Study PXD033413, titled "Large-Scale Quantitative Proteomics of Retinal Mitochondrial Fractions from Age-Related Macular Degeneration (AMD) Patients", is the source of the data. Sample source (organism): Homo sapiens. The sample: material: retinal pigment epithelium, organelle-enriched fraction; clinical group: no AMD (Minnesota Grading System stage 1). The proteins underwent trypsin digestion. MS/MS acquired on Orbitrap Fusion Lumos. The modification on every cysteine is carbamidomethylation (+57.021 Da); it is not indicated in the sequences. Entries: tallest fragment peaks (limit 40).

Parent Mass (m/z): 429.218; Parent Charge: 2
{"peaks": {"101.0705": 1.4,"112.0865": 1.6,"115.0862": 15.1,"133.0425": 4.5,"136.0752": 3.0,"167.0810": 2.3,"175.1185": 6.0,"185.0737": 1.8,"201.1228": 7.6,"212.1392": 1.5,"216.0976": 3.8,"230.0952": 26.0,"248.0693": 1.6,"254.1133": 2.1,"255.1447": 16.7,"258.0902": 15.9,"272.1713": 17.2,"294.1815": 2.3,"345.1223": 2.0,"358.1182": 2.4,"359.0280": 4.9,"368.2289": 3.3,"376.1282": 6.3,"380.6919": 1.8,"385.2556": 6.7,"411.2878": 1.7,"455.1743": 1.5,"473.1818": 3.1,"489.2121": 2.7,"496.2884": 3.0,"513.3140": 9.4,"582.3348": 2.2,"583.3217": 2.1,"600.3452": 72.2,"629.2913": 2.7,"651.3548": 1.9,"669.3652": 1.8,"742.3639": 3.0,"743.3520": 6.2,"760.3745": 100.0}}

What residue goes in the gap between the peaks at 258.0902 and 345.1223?
The step is 87.0321; serine (S) has residue mass 87.0320 and matches it.

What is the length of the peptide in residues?
It contains 7 residues.

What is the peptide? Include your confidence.
1) PCSQLPR [secure, 99%]

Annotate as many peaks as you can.
760.37 -> y6, 600.35 -> y5, 230.10 -> a2, 272.17 -> y2, 255.14 -> y2-NH3, 258.09 -> b2, 513.31 -> y4, 385.26 -> y3, 376.13 -> int CSQ, 743.35 -> y6-NH3, 175.12 -> y1, 133.04 -> imm C(cam), 216.10 -> int SQ, 368.23 -> y3-NH3, 473.18 -> b4, 496.29 -> y4-NH3, 742.36 -> y6-H2O, 489.21 -> int CSQL, 358.12 -> int CSQ-H2O, 582.33 -> y5-H2O, 583.32 -> y5-NH3, 345.12 -> b3, 380.69 -> y6 2+, 112.09 -> imm R-NH3, 248.07 -> int CS, 455.17 -> b4-H2O, 101.07 -> imm Q

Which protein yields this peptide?
Retinaldehyde-binding protein 1 (RLBP1, P12271), residues 36 to 42.

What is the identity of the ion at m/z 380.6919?
m/z 380.6919: y6 2+, the last 6 residues (CSQLPR), charge 2+.